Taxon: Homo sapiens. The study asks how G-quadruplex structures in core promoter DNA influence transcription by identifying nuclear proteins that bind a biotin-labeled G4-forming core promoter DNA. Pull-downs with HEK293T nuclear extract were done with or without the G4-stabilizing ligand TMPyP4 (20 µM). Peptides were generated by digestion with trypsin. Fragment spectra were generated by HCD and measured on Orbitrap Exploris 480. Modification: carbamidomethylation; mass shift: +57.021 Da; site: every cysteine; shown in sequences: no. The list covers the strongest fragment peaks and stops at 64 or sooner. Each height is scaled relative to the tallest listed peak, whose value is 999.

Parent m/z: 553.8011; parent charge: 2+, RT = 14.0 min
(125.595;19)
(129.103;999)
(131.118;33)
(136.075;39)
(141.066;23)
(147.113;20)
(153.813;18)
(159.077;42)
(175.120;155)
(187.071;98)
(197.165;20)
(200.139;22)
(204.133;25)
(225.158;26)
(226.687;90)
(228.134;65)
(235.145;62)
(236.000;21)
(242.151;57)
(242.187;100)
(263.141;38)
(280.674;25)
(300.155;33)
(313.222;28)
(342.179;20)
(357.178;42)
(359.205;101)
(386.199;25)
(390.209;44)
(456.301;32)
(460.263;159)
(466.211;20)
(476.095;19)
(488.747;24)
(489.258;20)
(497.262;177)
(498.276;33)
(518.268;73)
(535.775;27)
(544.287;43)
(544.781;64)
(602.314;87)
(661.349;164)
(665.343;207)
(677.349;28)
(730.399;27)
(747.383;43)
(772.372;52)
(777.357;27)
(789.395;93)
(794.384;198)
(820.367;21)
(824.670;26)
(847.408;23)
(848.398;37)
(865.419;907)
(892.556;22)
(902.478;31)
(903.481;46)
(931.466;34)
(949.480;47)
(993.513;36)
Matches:
1. LKAEFQTNR - 0.99
Elemental formula: C48H79N15O15
Precursor mass error: -0.3 ppm
Share of listed intensity explained: 43%
Protein's organism: Homo sapiens
Neutral mass: 1105.588 Da
Stretches of unproven order: T7-N8
Annotation:
175.120  y1
200.139  internal-KA
225.158  b2-NH3
242.187  b2
313.222  b3
359.205  b6++
390.209  y3
488.747  y8-NH3++
497.262  y8++
518.268  y4
665.343  y5
777.357  y6-NH3
794.384  y6
847.408  y7-H2O
848.398  y7-NH3
865.419  y7
993.513  y8